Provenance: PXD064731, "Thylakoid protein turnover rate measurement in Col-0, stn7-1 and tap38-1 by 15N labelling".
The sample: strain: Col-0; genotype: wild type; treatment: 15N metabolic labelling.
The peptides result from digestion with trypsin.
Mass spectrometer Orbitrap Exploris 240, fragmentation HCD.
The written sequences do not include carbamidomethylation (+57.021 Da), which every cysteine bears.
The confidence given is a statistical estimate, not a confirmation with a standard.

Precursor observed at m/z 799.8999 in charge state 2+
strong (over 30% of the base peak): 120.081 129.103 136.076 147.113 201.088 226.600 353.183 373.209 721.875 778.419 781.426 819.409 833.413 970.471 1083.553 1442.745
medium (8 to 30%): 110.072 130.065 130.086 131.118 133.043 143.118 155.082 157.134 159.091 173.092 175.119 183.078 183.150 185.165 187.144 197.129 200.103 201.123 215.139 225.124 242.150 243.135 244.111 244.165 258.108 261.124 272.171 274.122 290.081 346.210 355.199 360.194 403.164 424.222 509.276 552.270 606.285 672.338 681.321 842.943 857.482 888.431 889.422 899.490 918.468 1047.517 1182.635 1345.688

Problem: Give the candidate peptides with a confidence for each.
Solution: [Gln->pyro-Glu]-QLQAQEVFYYAQK, probability 99%

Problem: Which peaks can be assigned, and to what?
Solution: 353.183 b3 | 136.076 immonium Y | 120.081 immonium F | 147.113 y1 | 819.409 y6 | 129.103 y1-H2O | 424.222 b4 | 509.276 y4 | 672.338 y5 | 197.129 a2 | 681.321 b6 | 346.210 y3 | 1047.517 y8 | 918.468 y7 | 130.086 y1-NH3 | 225.124 b2
Likely interfering peptide: EALCELELPYVLHNIGEGSTR (3+, m/z 800.74): 175.119 y1 | 201.088 b2 | 606.285 y6 | 833.413 y8 | 970.471 y9 | 1083.553 y10 | 1345.688 y12 | 1442.745 y13